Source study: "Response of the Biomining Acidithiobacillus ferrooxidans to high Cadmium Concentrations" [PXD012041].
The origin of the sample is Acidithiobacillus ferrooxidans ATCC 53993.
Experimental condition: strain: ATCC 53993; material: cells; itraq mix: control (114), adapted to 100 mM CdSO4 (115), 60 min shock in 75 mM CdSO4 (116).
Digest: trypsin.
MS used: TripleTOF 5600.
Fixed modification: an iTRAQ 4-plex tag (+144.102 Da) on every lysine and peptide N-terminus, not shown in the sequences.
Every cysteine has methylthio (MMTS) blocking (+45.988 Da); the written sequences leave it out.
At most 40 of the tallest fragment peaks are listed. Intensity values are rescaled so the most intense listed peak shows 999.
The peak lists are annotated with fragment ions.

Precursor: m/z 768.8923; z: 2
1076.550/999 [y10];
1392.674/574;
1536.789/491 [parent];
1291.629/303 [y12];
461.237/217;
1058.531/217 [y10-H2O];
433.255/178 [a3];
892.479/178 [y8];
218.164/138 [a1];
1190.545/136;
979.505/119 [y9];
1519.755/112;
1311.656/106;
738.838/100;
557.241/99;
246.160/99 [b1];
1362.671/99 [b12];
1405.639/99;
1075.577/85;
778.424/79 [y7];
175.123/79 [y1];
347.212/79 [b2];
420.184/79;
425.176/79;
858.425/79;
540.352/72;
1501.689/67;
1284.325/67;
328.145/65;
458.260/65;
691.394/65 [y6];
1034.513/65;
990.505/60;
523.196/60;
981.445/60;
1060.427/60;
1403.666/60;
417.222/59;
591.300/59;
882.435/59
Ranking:
1) TTNPSNSGNVFVR, 99%
Modified residues: only the fixed ones
Elemental formula: C62[13C]3H105N20[15N]O22
Backbone bonds with an ion: 8 of 12
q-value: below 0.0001
Source protein: Response regulator (DN052_09230, A0A2W1K1N5)
Location: 2-14